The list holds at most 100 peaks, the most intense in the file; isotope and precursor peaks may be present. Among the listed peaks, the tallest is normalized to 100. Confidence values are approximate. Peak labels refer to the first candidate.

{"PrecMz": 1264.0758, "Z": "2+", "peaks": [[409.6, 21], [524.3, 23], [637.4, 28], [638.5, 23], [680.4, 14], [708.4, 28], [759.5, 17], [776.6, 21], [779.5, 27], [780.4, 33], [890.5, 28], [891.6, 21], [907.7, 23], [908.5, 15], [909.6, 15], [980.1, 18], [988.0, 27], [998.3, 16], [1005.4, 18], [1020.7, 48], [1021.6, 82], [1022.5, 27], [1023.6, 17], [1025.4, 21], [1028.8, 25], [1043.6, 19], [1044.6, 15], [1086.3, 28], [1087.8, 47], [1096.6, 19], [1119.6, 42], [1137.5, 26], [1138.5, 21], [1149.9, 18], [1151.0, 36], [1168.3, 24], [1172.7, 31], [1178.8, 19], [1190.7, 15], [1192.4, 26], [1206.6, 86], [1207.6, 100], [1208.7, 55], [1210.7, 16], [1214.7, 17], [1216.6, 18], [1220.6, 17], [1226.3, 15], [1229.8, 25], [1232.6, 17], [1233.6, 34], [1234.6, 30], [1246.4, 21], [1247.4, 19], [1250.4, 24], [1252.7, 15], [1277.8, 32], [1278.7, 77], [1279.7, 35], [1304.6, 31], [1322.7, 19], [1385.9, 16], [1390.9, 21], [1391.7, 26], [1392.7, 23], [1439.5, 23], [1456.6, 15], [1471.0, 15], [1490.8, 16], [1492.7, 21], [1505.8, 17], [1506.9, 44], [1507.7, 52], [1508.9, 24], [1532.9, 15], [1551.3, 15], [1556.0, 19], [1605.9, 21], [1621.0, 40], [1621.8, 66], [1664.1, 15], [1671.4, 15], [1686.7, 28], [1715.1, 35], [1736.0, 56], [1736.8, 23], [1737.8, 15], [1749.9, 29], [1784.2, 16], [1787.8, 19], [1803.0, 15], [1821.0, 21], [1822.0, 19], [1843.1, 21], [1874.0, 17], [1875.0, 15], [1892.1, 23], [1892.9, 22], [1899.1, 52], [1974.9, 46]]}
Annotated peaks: 524.3 (y(4)+), 637.4 (y(5)+ +I), 708.4 (y(6)+ +A), 779.5 (y(7)+ +A), 907.7 (y(8)+ +Q), 1020.7 (y(9)+ +L), 1149.9 (y(10)+ +E), 1206.6 (y(11)+ +G), 1277.8 (y(12)+ +A), 1390.9 (y(13)+ +I), 1505.8 (y(14)+ +D), 1621.0 (y(15)+ +D), 1086.3 (y(20)++), 1207.6 (y(22)++ +NE), 1137.5 (b(10)+), 1250.4 (b(11)+ +I), 1507.7 (b(14)+ +AGE), 776.6 (b(7)-NH3+), 890.5 (b(8)-NH3+), 1005.4 (b(9)-NH3+), 1119.6 (b(10)-H2O+), 1232.6 (b(11)-H2O+), 1233.6 (b(11)-NH3+), 1490.8 (b(14)-NH3+), 908.5 (y(8)+ isotope), 1138.5 (b(10)+ isotope), 1234.6 (b(11)-NH3+ isotope)
Best match: INETGDYNDDIAGELQAAIDDFK - 0.99
Molecular formula: C108H163N27O43
Bond coverage: 14 of 22
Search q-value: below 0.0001
Measured neutral mass: 2526.137 Da
Order taken from the database: N2-E3, T4-N8, D20-K23

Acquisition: The study covers Bathymodiolus thermophilus and Bathymodiolus azoricus. Conditions of this sample: material: gill tissue. Proteolytic enzyme: trypsin. The fragment scans are low resolution (about ±0.5 m/z).